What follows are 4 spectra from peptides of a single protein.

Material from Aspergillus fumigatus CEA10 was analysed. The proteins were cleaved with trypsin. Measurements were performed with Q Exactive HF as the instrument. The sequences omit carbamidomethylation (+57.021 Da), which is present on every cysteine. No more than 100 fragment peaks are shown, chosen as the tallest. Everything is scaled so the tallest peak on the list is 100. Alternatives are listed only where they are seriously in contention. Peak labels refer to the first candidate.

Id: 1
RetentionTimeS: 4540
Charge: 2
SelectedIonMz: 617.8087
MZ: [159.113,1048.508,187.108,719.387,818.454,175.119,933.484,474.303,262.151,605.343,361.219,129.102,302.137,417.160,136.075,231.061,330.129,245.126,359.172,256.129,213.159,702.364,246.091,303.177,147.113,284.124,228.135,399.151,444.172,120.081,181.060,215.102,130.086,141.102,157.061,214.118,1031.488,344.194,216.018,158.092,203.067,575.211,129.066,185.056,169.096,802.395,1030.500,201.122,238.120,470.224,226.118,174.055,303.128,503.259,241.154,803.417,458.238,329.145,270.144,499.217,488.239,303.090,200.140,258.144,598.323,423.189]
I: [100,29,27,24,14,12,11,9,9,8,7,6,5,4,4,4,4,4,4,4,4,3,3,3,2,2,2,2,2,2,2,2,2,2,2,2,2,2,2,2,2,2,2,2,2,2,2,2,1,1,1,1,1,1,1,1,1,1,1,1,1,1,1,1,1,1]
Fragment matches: {"175.119": "y1 +R", "262.151": "y2 +S", "361.219": "y3 +V", "474.303": "y4 +L", "605.343": "y5 +M", "303.177": "y5++", "719.387": "y6 +N", "818.454": "y7 +V", "933.484": "y8 +D", "1048.508": "y9 +D", "187.108": "b2 +SV", "302.137": "b3 +D", "417.160": "b4 +D", "158.092": "y1-NH3", "245.126": "y2-NH3", "344.194": "y3-NH3", "702.364": "y6-NH3", "458.238": "y8-H2O++", "1030.500": "y9-H2O", "1031.488": "y9-NH3", "169.096": "b2-H2O", "284.124": "b3-H2O", "399.151": "b4-H2O", "159.113": "a2", "203.067": "int(DD-CO)", "213.159": "int(LV)", "214.118": "int(VN)", "215.102": "int(VD)", "231.061": "int(DD)", "246.091": "int(NM)", "329.145": "int(DVN)", "330.129": "int(VDD)", "359.172": "int(NML)", "444.172": "int(DDVN)"}
Peptide candidates: {"SVDDVNMLVSR": "99%"}

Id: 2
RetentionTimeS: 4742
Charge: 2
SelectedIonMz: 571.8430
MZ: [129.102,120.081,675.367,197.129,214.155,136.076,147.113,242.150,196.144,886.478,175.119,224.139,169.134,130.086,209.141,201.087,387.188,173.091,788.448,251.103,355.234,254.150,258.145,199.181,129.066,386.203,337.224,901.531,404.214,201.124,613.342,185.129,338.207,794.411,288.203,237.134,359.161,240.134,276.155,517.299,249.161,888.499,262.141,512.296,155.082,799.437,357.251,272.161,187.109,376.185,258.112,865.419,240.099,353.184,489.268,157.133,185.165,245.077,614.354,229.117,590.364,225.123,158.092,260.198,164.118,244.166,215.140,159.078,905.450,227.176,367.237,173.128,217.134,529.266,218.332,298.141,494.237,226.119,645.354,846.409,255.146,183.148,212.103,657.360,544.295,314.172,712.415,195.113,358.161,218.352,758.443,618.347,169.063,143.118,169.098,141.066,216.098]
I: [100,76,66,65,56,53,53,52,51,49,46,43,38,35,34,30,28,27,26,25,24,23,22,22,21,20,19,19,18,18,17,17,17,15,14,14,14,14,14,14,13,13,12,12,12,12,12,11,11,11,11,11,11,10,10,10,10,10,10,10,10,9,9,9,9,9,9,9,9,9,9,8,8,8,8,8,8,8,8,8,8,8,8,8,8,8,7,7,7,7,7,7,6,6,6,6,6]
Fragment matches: {"147.113": "y1 +K", "276.155": "y2 +E", "404.214": "y3 +Q", "517.299": "y4 +I", "618.347": "y5 +T", "675.367": "y6 +G", "788.448": "y7 +I", "901.531": "y8 +L", "242.150": "b2 +QL", "355.234": "b3 +L", "129.102": "y1-H2O", "130.086": "y1-NH3", "258.145": "y2-H2O", "386.203": "y3-H2O", "387.188": "y3-NH3", "657.360": "y6-H2O", "224.139": "b2-H2O", "225.123": "b2-NH3", "337.224": "b3-H2O", "338.207": "b3-NH3", "214.155": "a2", "254.150": "int(IGT-H2O)", "272.161": "int(IGT)"}
Peptide candidates: {"QLLIGTIQEK": "99%"}

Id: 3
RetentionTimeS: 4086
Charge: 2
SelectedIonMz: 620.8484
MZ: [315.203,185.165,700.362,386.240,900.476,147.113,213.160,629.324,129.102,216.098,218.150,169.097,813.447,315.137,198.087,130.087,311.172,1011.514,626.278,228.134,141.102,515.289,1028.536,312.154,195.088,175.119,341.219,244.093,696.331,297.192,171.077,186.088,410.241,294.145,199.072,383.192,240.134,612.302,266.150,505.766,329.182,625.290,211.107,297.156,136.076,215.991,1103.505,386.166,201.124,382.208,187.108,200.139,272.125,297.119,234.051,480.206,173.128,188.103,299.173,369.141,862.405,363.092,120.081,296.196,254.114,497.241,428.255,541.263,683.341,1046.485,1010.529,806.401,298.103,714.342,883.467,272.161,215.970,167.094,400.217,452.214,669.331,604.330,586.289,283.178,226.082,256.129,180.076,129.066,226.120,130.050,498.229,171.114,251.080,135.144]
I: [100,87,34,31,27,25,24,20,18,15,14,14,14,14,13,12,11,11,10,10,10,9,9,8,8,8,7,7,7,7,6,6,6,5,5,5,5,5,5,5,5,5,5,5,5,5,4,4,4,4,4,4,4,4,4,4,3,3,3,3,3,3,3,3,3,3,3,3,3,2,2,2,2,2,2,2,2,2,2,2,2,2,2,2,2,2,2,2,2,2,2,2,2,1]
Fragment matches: {"147.113": "y1 +K", "218.150": "y2 +A", "315.203": "y3 +P", "386.240": "y4 +A", "629.324": "y6 +NE", "700.362": "y7 +A", "813.447": "y8 +L", "900.476": "y9 +S", "1028.536": "y10 +Q", "213.160": "b2 +LV", "341.219": "b3 +Q", "428.255": "b4 +S", "129.102": "y1-H2O", "130.087": "y1-NH3", "200.139": "y2-H2O", "201.124": "y2-NH3", "297.192": "y3-H2O", "612.302": "y6-NH3", "683.341": "y7-NH3", "1010.529": "y10-H2O", "1011.514": "y10-NH3", "505.766": "y10-H2O++", "410.241": "b4-H2O", "185.165": "a2", "141.102": "int(AP-CO)", "169.097": "int(AP)", "186.088": "int(AN)", "188.103": "int(QS-CO)", "198.087": "int(QS-H2O)", "216.098": "int(QS)", "226.082": "int(NE-H2O)", "228.134": "int(VQ)", "240.134": "int(APA)", "244.093": "int(NE)", "272.161": "int(SLA)", "299.173": "int(LAN)", "311.172": "int(QSL-H2O)", "329.182": "int(QSL)", "386.166": "int(ANEA)", "400.217": "int(QSLA)"}
Peptide candidates: {"LVQSLANEAPAK": "99%"}

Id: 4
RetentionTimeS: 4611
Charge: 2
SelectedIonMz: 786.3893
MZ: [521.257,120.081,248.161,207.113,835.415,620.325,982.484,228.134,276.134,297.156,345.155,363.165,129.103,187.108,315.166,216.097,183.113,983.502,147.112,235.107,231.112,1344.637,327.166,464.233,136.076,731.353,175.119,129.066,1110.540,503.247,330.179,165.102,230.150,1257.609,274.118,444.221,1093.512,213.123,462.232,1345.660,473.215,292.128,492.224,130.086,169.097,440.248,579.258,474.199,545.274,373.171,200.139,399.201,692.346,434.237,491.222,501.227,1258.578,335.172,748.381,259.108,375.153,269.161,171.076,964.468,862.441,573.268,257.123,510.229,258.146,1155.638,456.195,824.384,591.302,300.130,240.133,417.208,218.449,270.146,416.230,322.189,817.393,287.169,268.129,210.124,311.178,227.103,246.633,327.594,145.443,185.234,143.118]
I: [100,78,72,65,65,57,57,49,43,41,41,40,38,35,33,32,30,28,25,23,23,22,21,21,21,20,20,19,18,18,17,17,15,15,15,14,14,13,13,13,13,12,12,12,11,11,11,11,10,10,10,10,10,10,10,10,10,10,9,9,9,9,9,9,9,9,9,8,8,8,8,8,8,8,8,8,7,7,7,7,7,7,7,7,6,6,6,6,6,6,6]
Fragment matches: {"147.112": "y1 +K", "248.161": "y2 +T", "464.233": "y4 +TD", "521.257": "y5 +G", "620.325": "y6 +V", "748.381": "y7 +Q", "835.415": "y8 +S", "982.484": "y9 +F", "1110.540": "y10 +Q", "1257.609": "y11 +F", "1344.637": "y12 +S", "129.066": "b2 +GA", "228.134": "b3 +V", "315.166": "b4 +S", "462.232": "b5 +F", "824.384": "b8 +QFS", "129.103": "y1-H2O", "130.086": "y1-NH3", "230.150": "y2-H2O", "503.247": "y5-H2O", "731.353": "y7-NH3", "964.468": "y9-H2O", "1093.512": "y10-NH3", "210.124": "b3-H2O", "297.156": "b4-H2O", "444.221": "b5-H2O", "573.268": "b6-NH3", "200.139": "a3", "287.169": "a4", "434.237": "a5", "169.097": "int(VS-H2O)", "187.108": "int(VS)", "207.113": "int(SF-CO)", "216.097": "int(SQ)", "235.107": "int(SF)", "240.133": "int(AVS-H2O)", "258.146": "int(AVS)", "276.134": "int(FQ)", "345.155": "int(SFQ-H2O)", "363.165": "int(SFQ)", "373.171": "int(VGTD)", "375.153": "int(GTDT)", "491.222": "int(QFSQ)", "120.081": "immonium F"}
Peptide candidates: {"GAVSFQFSQVGTDTK": "99%"}

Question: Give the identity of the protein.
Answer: VWFA domain-containing protein (KXV57_000534, A0A9P8NAB9).

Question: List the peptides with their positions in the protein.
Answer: QLLIGTIQEK (255-264), LVQSLANEAPAK (278-289), SVDDVNMLVSR (372-382), GAVSFQFSQVGTDTK (454-468).

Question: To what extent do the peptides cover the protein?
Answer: 48 of 652 residues, which is 7%.